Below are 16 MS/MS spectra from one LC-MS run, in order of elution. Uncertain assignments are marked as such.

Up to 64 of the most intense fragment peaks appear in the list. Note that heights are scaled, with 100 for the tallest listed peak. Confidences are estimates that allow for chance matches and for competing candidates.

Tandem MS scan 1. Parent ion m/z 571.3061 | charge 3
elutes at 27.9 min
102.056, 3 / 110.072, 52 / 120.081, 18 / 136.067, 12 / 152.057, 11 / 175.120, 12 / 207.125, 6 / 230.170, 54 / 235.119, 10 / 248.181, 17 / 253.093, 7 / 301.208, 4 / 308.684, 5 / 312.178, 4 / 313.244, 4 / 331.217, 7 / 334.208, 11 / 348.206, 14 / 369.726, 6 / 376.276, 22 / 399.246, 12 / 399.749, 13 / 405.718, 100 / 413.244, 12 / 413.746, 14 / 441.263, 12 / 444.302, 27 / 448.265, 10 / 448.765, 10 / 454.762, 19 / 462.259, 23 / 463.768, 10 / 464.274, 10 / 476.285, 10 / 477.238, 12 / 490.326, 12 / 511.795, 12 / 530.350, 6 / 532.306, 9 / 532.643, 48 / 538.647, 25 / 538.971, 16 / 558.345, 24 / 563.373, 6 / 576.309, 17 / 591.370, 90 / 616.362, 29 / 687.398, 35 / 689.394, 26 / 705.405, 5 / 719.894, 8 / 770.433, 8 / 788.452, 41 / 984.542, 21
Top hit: [TMT6plex]-TIFPHTAGS[Phospho]NK[TMT6plex] at M+1
Reliability: strong, 95%
Peak annotations:
imm H	110.072
imm F	120.081
cleaved tag	230.170
y4-H3PO4^2+	308.684
b1	331.217
y1	376.276
b5^2+	413.244
b5^2+ isotope	413.746
b2	444.302
b6-H2O^2+	454.762
b6^2+	463.768
a3	563.373
b3	591.370
y4-H3PO4	616.362
y5-H3PO4	687.398
y6-H3PO4	788.452

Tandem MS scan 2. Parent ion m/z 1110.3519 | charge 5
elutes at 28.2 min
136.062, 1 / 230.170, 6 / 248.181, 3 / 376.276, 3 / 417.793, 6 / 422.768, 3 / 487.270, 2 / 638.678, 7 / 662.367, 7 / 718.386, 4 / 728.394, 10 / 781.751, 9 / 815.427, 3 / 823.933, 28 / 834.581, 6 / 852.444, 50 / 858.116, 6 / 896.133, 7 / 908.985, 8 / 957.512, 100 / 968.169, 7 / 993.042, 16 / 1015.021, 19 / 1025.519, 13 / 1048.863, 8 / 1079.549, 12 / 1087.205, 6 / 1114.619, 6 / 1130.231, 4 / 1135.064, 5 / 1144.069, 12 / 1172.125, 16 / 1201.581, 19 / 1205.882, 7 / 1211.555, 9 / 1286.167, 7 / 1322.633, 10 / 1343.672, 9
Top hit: [TMT6plex]-QEK[TMT6plex]PVNGEDK[TMT6plex]GDSGVDTQNSEGNADEEDPLGPNC[Carbamidomethyl]YYDK[TMT6plex]TK[TMT6plex] at M+2
Reliability: moderate, 80%
Alternative assignments: [TMT6plex]-QEK[TMT6plex]PVNGEDK[TMT6plex]GDSGVDTQN[Deamidated]SEGNADEEDPLGPNC[Carbamidomethyl]YYDK[TMT6plex]TK[TMT6plex] at M+1, very weak, 10%
Either deamidation, or the instrument picked a heavier isotope.
Peak annotations (first sequence):
cleaved tag	230.170
y1	376.276
y3^2+	417.793
b3^2+	422.768
b2	487.270
y12^3+	638.678
b12^3+	662.367
y7^2+	718.386
b9^2+	728.394
b16^3+	781.751
b17^3+	815.427
y9^2+	823.933
y3	834.581
y10^2+	852.444
b18^3+	858.116
b19^3+	896.133
y11^2+	908.985
y12^2+	957.512
b12^2+	993.042
y13^2+	1015.021
b24^3+	1048.863
y14^2+	1079.549
b25^3+	1087.205
b15^2+	1114.619
y15-H2O^2+	1135.064
y15^2+	1144.069
b16^2+	1172.125
y16^2+	1201.581
y19^2+	1322.633

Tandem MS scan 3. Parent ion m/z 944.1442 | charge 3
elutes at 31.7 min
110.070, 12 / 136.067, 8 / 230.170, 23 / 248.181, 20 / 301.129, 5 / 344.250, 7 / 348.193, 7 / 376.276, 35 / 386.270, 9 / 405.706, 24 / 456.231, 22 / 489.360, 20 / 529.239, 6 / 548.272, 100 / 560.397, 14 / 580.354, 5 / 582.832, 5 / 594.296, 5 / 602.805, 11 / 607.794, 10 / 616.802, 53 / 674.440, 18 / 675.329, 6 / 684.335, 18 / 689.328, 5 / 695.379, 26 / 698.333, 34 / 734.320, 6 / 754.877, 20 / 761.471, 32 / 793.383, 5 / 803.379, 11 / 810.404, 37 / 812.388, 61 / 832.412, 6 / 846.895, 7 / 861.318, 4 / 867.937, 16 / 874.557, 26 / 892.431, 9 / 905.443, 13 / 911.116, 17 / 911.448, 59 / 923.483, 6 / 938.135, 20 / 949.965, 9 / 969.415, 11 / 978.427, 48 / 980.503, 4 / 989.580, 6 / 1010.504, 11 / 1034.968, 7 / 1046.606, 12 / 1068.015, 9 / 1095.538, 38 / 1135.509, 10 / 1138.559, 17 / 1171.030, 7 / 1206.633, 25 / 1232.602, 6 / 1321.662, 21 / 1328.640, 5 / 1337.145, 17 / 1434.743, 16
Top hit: [TMT6plex]-RGHDDLGDHYLDC[Carbamidomethyl]GDLSNALK[TMT6plex] at M+1
Reliability: very strong, 99%
Peak annotations:
imm H	110.070
cleaved tag	230.170
int. HY	301.129
b4^2+	348.193
y1	376.276
b1	386.270
b5^2+	405.706
y2	489.360
int. DHYL	529.239
b8^2+	548.272
y3	560.397
b3	580.354
b9-H2O^2+	607.794
b9^2+	616.802
y4	674.440
b10-H2O^2+	689.328
b4	695.379
b10^2+	698.333
b11^2+	754.877
y5	761.471
b5-NH3	793.383
b12-H2O^2+	803.379
b5	810.404
b12^2+	812.388
y13^2+	867.937
y6	874.557
b6	923.483
precursor-NH3^3+	938.135
b15-H2O^2+	969.415
b15^2+	978.427
b7	980.503
y7	989.580
y16^2+	1010.504
b16^2+	1034.968
y8	1046.606
y17^2+	1068.015
b8	1095.538
b18^2+	1135.509
b19^2+	1171.030
y9	1206.633
b9	1232.602
y10	1321.662
y11	1434.743

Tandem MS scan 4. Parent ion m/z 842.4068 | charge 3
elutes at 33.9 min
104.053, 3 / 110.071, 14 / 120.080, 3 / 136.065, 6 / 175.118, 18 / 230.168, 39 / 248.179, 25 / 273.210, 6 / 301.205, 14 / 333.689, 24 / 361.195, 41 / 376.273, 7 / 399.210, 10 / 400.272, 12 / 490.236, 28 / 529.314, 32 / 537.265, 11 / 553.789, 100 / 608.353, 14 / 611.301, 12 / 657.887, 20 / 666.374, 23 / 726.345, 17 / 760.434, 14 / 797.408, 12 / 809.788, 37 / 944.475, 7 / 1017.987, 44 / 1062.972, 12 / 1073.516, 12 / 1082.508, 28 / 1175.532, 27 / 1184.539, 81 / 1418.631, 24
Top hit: [TMT6plex]-AVEHMFETEDGSK[TMT6plex]DEWR at M+1
Reliability: very strong, 99%
Peak annotations:
imm M	104.053
imm H	110.071
imm F	120.080
y1	175.118
cleaved tag	230.168
a1	273.210
b1	301.205
b4^2+	333.689
y2	361.195
b5^2+	399.210
b2	400.272
y3	490.236
b3	529.314
b7^2+	537.265
y7^2+	553.789
y8^2+	611.301
b4	666.374
y10^2+	726.345
b5	797.408
b6	944.475
b14^2+	1017.987
y15^2+	1062.972
b7	1073.516
b15^2+	1082.508
b10	1418.631

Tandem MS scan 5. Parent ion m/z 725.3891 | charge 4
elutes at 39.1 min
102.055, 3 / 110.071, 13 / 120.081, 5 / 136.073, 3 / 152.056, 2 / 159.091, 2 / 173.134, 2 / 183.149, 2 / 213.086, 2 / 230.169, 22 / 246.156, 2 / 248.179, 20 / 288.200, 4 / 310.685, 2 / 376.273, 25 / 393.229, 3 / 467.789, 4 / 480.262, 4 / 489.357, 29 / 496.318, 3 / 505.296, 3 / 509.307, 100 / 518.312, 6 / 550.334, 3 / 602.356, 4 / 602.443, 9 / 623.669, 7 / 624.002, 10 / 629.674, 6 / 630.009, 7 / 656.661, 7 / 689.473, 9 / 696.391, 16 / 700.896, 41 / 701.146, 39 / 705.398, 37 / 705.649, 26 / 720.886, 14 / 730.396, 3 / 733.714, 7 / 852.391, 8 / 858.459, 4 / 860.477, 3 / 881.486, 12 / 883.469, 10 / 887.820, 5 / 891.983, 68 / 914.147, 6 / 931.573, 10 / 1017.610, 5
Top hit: [TMT6plex]-YSPK[TMT6plex]T[Phospho]PPRWAEDQNSLLK[TMT6plex] at M+1
Reliability: strong, 95%
Peak annotations:
imm E	102.055
imm W	159.091
cleaved tag	230.169
y1	376.273
b1	393.229
b4^2+	467.789
b2	480.262
y2	489.357
b5-H3PO4^2+	509.307
y3	602.443
y4	689.473
precursor-NH3^4+	720.886
y13-NH3^2+	883.469
y13^2+	891.983
y6	931.573
b5-H3PO4	1017.610

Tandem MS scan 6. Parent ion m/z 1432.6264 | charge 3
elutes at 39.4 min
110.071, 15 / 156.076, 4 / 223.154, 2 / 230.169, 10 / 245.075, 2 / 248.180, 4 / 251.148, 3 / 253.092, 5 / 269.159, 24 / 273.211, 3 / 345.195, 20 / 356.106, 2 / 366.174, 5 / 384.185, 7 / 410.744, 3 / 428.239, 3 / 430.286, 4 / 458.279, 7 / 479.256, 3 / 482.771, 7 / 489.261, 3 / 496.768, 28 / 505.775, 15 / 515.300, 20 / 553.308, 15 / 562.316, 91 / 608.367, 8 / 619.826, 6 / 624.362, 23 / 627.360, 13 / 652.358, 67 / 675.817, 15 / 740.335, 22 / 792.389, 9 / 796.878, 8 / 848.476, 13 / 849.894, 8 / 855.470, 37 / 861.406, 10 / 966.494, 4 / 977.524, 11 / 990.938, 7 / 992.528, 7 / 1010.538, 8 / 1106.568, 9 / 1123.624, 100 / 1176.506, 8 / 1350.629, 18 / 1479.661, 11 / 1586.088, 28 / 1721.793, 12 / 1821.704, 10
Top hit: [TMT6plex]-DLGHPVEEEDELESGDQEDEDDESEDPGK[TMT6plex]DLDHI at M+1
Reliability: strong, 85%
Alternative assignments: [TMT6plex]-DLGHPVEEEDELESGDQ[Deamidated]EDEDDESEDPGK[TMT6plex]DLDHI, very weak, 10%
Either deamidation, or the instrument picked a heavier isotope.
Peak annotations (first sequence):
imm H	110.071
cleaved tag	230.169
int. ED	245.075
y2-H2O	251.148
int. DH	253.092
y2	269.159
b1	345.195
y3-H2O	366.174
y3	384.185
a2	430.286
b2	458.279
y4-H2O	479.256
b7^2+	489.261
b3	515.300
y8-H2O^2+	553.308
y8^2+	562.316
y9^2+	619.826
a4	624.362
int. DPGK[TMT6plex]	627.360
b4	652.358
b10^2+	675.817
b11^2+	740.335
y12^2+	792.389
b12^2+	796.878
b6	848.476
y13^2+	849.894
int. PGK[TMT6plex]DLD	855.470
b13^2+	861.406
b7	977.524
b16^2+	990.938
b8	1106.568
y8	1123.624
b10	1350.629
b11	1479.661
b13	1721.793

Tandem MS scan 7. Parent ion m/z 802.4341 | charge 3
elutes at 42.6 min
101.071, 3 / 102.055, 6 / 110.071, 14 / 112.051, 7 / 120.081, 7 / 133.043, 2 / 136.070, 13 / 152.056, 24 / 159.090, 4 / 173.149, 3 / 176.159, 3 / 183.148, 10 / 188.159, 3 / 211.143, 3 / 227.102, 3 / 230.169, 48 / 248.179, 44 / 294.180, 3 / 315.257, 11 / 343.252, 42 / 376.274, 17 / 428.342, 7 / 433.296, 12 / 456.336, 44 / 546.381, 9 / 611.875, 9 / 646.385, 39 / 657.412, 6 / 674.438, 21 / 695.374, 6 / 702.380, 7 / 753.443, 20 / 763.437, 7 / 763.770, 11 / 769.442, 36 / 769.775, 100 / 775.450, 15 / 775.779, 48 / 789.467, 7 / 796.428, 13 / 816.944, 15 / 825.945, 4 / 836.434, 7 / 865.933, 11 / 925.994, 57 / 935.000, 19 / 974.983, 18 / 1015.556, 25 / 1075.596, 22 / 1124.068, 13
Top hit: [TMT6plex]-LIPITGGNARS[Phospho]PEDQLGK[TMT6plex] at M+1
Reliability: strong, 95%
Peak annotations:
imm Q	101.071
imm E	102.055
int. IP-CO	183.148
int. IP	211.143
int. PE	227.102
cleaved tag	230.169
a1	315.257
b1	343.252
y1	376.274
a2	428.342
y2	433.296
b2	456.336
y3	546.381
b10^2+	611.875
b11-H3PO4^2+	646.385
y4-NH3	657.412
y4	674.438
b11^2+	695.374
precursor-H3PO4^3+	769.442
precursor-H3PO4^3+ isotope	769.775
y5	789.467
precursor-NH3^3+	796.428
b14-H3PO4^2+	816.944
b14^2+	865.933
y16-H3PO4^2+	925.994
y16^2+	974.983
y7	1015.556

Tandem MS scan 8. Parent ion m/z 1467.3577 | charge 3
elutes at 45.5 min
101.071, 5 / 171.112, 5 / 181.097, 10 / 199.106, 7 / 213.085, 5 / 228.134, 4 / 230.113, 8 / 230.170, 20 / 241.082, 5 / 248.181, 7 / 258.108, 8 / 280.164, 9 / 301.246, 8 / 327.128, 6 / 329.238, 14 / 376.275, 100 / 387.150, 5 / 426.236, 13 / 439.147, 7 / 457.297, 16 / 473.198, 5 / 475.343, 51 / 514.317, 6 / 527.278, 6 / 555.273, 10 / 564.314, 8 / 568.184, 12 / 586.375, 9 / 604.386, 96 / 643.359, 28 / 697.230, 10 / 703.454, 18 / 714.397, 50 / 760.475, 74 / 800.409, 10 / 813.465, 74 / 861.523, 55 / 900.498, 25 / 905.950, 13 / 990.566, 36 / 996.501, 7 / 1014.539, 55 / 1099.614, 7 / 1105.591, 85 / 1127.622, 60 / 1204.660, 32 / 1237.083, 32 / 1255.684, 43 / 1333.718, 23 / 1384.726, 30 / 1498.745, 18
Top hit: [TMT6plex]-VQGEAVSNIQENTQTPTVQEES[Phospho]EEEEVDETGVEVK[TMT6plex] at M+1
Reliability: weak, 50%
Alternative assignments: [TMT6plex]-VQGEAVSNIQENTQT[Phospho]PTVQEESEEEEVDETGVEVK[TMT6plex] at M+1, very weak, 25%; [TMT6plex]-VQGEAVSNIQENTQTPT[Phospho]VQEESEEEEVDETGVEVK[TMT6plex] at M+1, very weak, 20%
The peaks do not settle the modification site.
Peak annotations (first sequence):
imm Q	101.071
int. AV	171.112
int. TP-H2O	181.097
int. TP	199.106
int. NI	228.134
int. TQ	230.113
cleaved tag	230.170
int. QE	258.108
a1	301.246
b1	329.238
y1	376.275
int. QEE	387.150
int. PTVQ	426.236
b2	457.297
int. QENT	473.198
y2	475.343
b3	514.317
int. PTVQE	555.273
y3-H2O	586.375
y3	604.386
b4	643.359
y4	703.454
b5	714.397
y5	760.475
b6	813.465
y6	861.523
b7	900.498
y7	990.566
b8	1014.539
y8	1105.591
b9	1127.622
y9	1204.660
y20-H3PO4^2+	1237.083
b10	1255.684
b11	1384.726

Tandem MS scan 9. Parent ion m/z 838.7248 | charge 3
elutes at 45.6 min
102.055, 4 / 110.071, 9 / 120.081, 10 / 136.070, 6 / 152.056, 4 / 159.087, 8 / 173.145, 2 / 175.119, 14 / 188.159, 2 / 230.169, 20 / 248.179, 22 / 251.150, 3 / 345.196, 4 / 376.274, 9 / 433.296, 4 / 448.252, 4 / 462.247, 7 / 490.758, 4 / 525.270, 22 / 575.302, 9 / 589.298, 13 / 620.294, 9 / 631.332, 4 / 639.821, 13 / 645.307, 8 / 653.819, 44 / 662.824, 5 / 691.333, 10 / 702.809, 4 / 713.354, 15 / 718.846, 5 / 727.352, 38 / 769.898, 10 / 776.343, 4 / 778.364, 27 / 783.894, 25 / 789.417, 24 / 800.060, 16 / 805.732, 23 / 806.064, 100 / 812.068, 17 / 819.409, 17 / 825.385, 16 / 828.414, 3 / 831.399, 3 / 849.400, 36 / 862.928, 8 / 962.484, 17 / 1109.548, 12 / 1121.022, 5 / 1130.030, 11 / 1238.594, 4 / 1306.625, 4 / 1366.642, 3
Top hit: [TMT6plex]-DRFFQGS[Phospho]QEFLASASASAER at M+1
Reliability: very strong, 99%
Peak annotations:
imm E	102.055
imm F	120.081
y1	175.119
cleaved tag	230.169
b2^2+	251.150
b1	345.196
b5^2+	462.247
b6^2+	490.758
b7-H3PO4^2+	525.270
b8-H3PO4^2+	589.298
y6	620.294
b3-NH3	631.332
b9-H3PO4^2+	653.819
y7	691.333
b9^2+	702.809
b10-H3PO4^2+	727.352
b10^2+	776.343
y8	778.364
b11-H3PO4^2+	783.894
precursor-H3PO4^3+	805.732
precursor-H3PO4^3+ isotope	806.064
b12-H3PO4^2+	819.409
y9-H2O	831.399
y9	849.400
b13-H3PO4^2+	862.928
y10	962.484
y11	1109.548
b19-H3PO4^2+	1121.022
y12	1238.594
b9-H3PO4	1306.625
y13	1366.642

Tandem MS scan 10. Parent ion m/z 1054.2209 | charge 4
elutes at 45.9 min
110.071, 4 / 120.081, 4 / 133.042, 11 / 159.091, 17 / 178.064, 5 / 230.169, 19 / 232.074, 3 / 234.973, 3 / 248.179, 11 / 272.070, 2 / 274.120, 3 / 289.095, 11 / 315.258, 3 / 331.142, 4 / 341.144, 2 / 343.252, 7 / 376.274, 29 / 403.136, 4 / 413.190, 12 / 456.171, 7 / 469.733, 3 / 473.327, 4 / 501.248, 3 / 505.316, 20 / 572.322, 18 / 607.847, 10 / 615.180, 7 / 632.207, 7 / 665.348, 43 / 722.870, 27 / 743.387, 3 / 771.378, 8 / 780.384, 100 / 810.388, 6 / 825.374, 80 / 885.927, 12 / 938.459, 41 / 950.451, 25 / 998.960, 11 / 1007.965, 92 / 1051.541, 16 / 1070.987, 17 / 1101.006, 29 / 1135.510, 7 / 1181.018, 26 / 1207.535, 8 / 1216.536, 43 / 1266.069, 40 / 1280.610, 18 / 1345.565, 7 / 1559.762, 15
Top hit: [TMT6plex]-IGGDGNNK[TMT6plex]DDDPNEDWC[Carbamidomethyl]AVC[Carbamidomethyl]QN[Deamidated]GGDLLC[Carbamidomethyl]C[Carbamidomethyl]EK[TMT6plex]
Reliability: moderate, 80%
Alternative assignments: [TMT6plex]-IGGDGNNK[TMT6plex]DDDPNEDWC[Carbamidomethyl]AVC[Carbamidomethyl]QNGGDLLC[Carbamidomethyl]C[Carbamidomethyl]EK[TMT6plex] at M+1, very weak, 5%
Either deamidation, or the instrument picked a heavier isotope.
Peak annotations (first sequence):
imm C(cam)	133.042
imm W	159.091
cleaved tag	230.169
int. C[Carbamidomethyl]A	232.074
int. LC[Carbamidomethyl]	274.120
int. C[Carbamidomethyl]Q	289.095
a1	315.258
int. C[Carbamidomethyl]AV	331.142
int. PNE	341.144
b1	343.252
y1	376.274
y4^2+	413.190
int. DPNE	456.171
y5^2+	469.733
y2	505.316
b4	572.322
b8^2+	607.847
y3	665.348
b10^2+	722.870
b6	743.387
b11-H2O^2+	771.378
b11^2+	780.384
y4	825.374
b13^2+	885.927
y5	938.459
b14^2+	950.451
b15-H2O^2+	998.960
b15^2+	1007.965
y6	1051.541
b16^2+	1101.006
b17^2+	1181.018
b18-H2O^2+	1207.535
b18^2+	1216.536
b19^2+	1266.069
y9	1280.610
b11	1559.762

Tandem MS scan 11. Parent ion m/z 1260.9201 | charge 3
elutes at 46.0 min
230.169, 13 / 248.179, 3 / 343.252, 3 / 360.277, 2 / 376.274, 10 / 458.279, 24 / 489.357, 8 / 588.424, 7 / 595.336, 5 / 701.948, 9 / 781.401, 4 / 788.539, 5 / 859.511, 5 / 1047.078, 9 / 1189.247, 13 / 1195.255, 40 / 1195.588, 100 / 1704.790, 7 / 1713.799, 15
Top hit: [TMT6plex]-LDHGEES[Phospho]N[Deamidated]ES[Phospho]AESSSNWEK[TMT6plex]QESIVLK[TMT6plex]
Reliability: very weak, 20%
Alternative assignments: [TMT6plex]-LDHGEES[Phospho]NES[Phospho]AESSSN[Deamidated]WEK[TMT6plex]QESIVLK[TMT6plex], very weak, 15%; [TMT6plex]-LDHGEES[Phospho]NES[Phospho]AESSSNWEK[TMT6plex]QESIVLK[TMT6plex] at M+1, very weak, 15%; [TMT6plex]-LDHGEES[Phospho]NESAES[Phospho]SSNWEK[TMT6plex]QESIVLK[TMT6plex] at M+1, very weak, 5%
Peak annotations (first sequence):
cleaved tag	230.169
b1	343.252
y1	376.274
b2	458.279
y2	489.357
y3	588.424
b3	595.336
y8^2+	701.948
b5	781.401
y5	788.539
y10^2+	859.511
y14^2+	1047.078

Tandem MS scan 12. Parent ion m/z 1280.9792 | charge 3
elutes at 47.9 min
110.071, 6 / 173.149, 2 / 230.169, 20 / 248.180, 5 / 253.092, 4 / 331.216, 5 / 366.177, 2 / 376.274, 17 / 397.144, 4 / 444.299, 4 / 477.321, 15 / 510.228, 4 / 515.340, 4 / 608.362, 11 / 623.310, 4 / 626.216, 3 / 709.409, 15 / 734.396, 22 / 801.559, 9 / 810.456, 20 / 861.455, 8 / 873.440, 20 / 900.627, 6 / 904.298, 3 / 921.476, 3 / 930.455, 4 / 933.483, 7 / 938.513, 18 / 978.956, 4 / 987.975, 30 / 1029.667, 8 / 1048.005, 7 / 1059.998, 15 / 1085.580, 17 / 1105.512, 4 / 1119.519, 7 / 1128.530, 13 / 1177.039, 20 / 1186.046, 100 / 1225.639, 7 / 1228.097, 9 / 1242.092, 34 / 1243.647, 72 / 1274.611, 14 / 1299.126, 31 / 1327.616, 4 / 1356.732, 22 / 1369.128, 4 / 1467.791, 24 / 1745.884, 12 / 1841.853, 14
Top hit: [TMT6plex]-TIK[TMT6plex]VEC[Carbamidomethyl]YDYDNDGSHDLIGTFQTTMTK[TMT6plex] at M+1
Reliability: very strong, 99%
Peak annotations:
imm H	110.071
cleaved tag	230.169
int. HD	253.092
b1	331.216
int. HDL	366.177
y1	376.274
int. DGSH	397.144
b2	444.299
y2	477.321
b5^2+	515.340
y3	608.362
y4	709.409
b8^2+	734.396
b3	801.559
y5	810.456
y13^2+	861.455
b10^2+	873.440
b4	900.627
b11^2+	930.455
y15^2+	933.483
y6	938.513
b12^2+	987.975
b5	1029.667
y17^2+	1048.005
b14^2+	1059.998
y7	1085.580
b15-H2O^2+	1119.519
b15^2+	1128.530
b16-H2O^2+	1177.039
b16^2+	1186.046
y9-H2O	1225.639
y9	1243.647
b18^2+	1299.126
y10	1356.732
b8	1467.791
b10	1745.884

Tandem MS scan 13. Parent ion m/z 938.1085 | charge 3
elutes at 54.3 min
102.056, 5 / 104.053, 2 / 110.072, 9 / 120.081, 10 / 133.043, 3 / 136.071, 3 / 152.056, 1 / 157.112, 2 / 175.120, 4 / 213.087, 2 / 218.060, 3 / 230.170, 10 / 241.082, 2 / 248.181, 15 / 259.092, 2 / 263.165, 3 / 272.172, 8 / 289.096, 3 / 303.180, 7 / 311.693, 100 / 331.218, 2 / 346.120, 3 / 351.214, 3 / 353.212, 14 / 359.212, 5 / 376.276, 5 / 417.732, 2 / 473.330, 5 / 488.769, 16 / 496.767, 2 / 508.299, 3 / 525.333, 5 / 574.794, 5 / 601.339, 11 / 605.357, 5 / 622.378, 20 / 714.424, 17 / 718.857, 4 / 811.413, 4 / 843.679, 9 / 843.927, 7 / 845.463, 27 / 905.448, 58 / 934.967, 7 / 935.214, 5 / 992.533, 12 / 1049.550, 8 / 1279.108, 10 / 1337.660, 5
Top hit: [TMT6plex]-ELELMFGC[Carbamidomethyl]QVEGDAAET[Phospho]PPRPR at M+1
Reliability: very strong, 99%
Peak annotations:
imm E	102.056
imm M	104.053
imm F	120.081
imm C(cam)	133.043
y1	175.120
int. GC[Carbamidomethyl]	218.060
cleaved tag	230.170
y4^2+	263.165
y2	272.172
int. C[Carbamidomethyl]Q	289.096
y5-NH3^2+	303.180
y5^2+	311.693
a1	331.218
int. GC[Carbamidomethyl]Q	346.120
int. PPR	351.214
y6-H3PO4^2+	353.212
b1	359.212
y7-H3PO4^2+	417.732
y9-H3PO4^2+	488.769
y4-NH3	508.299
y11-H3PO4^2+	574.794
b3	601.339
y5-NH3	605.357
y5	622.378
b4	714.424
b5	845.463
b6	992.533
b7	1049.550

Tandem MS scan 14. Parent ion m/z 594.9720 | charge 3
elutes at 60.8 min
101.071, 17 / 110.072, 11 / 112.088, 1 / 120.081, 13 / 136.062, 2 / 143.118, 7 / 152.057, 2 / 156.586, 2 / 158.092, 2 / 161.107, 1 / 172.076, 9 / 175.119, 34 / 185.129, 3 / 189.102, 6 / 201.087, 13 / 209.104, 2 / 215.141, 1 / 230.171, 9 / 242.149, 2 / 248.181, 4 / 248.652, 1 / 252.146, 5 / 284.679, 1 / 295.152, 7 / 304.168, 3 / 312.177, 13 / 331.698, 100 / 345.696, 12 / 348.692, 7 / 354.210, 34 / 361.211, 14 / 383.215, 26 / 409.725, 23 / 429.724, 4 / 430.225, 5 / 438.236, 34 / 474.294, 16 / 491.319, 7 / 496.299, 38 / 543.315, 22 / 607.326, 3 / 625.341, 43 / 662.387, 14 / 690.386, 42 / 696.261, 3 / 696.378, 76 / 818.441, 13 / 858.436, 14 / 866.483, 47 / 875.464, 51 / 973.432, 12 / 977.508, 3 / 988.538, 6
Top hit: [TMT6plex]-MLS[Phospho]FQGLAELAHR at M+1
Reliability: very strong, 99%
Peak annotations:
imm Q	101.071
imm H	110.072
imm R-NH3	112.088
imm F	120.081
y1-NH3	158.092
y1	175.119
int. LA	185.129
int. AE	201.087
int. AH	209.104
cleaved tag	230.171
int. GLA	242.149
y4^2+	248.652
y2-NH3	295.152
y5-H2O^2+	304.168
y2	312.177
y6^2+	348.692
b1	361.211
y3	383.215
b2	474.294
y4	496.299
b3-H3PO4	543.315
y5-H2O	607.326
y5	625.341
b4-H3PO4	690.386
y6	696.378
b5-H3PO4	818.441
y8	866.483
b6-H3PO4	875.464
b6	973.432
y9-NH3	977.508

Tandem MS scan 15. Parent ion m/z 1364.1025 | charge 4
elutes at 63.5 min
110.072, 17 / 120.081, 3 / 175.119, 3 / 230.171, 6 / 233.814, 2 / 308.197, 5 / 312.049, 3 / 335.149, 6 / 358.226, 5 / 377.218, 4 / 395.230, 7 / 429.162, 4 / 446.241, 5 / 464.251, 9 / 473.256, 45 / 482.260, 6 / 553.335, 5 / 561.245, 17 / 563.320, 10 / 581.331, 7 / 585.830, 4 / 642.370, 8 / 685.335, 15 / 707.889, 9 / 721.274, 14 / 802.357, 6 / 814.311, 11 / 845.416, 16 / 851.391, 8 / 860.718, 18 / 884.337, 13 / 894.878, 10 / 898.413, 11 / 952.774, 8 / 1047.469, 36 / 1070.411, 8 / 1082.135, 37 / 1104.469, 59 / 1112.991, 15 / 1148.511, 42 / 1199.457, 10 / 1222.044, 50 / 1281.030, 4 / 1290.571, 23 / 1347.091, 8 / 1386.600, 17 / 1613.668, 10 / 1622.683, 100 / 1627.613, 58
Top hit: [TMT6plex]-QDPDK[TMT6plex]QLMC[Carbamidomethyl]DEC[Carbamidomethyl]DMAFHIYC[Carbamidomethyl]LDPPLSSVPSEDEWYC[Carbamidomethyl]PEC[Carbamidomethyl]R at M+2
Reliability: very strong, 99%
Peak annotations:
imm H	110.072
imm F	120.081
y1	175.119
cleaved tag	230.171
int. PPL	308.197
y2	335.149
b1	358.226
int. PPLS	395.230
int. PSED	429.162
b2	473.256
int. PPLSS	482.260
y4	561.245
int. PPLSSV	581.331
b6^2+	585.830
b7^2+	642.370
b4	685.335
b8^2+	707.889
y5	721.274
y12^2+	814.311
b10^2+	845.416
b17^3+	860.718
y6	884.337
b18^3+	898.413
b19^3+	952.774
b13^2+	1047.469
y7	1070.411
y18^2+	1104.469
b14^2+	1112.991
b15^2+	1148.511
y8	1199.457
b16^2+	1222.044
b17^2+	1290.571
y12	1627.613

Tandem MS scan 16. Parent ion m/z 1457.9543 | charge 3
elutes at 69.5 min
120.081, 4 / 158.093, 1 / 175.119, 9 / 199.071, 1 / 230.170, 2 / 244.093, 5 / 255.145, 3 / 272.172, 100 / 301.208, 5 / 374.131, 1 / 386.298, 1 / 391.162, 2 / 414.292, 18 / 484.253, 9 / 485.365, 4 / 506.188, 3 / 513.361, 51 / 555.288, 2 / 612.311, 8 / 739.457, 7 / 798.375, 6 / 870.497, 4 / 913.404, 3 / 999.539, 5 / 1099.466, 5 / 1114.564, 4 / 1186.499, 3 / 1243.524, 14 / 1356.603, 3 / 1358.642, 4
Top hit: [TMT6plex]-ALVPEMEDEDEEDDSEDAINEFDFLGSGEDGEGAPDPR at M+2
Reliability: strong, 85%
Alternative assignments: [TMT6plex]-ALVPEMEDEDEEDDSEDAIN[Deamidated]EFDFLGSGEDGEGAPDPR at M+1, very weak, 10%
Either deamidation, or the instrument picked a heavier isotope.
Peak annotations (first sequence):
imm F	120.081
y1-NH3	158.093
y1	175.119
cleaved tag	230.170
int. NE	244.093
y2-NH3	255.145
y2	272.172
b1	301.208
a2	386.298
int. NEF	391.162
b2	414.292
y4	484.253
a3	485.365
int. NEFD	506.188
b3	513.361
y5	555.288
y6	612.311
b5	739.457
y8	798.375
b6	870.497
y9	913.404
b7	999.539
y11	1099.466
b8	1114.564
y12	1186.499
y13	1243.524
y14	1356.603
b10	1358.642

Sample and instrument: The sample comes from Homo sapiens. Sample details: strain: NCI-H1155; material: cells; health: lung cancer cell line; dose: 1 µM; time: 3 h; extract: IMAC phosphopeptide enrichment; tmt channels: DMSO vehicle, foretinib, cabozantinib (duplicates each). The protease used was trypsin. Spectrometer: Q Exactive.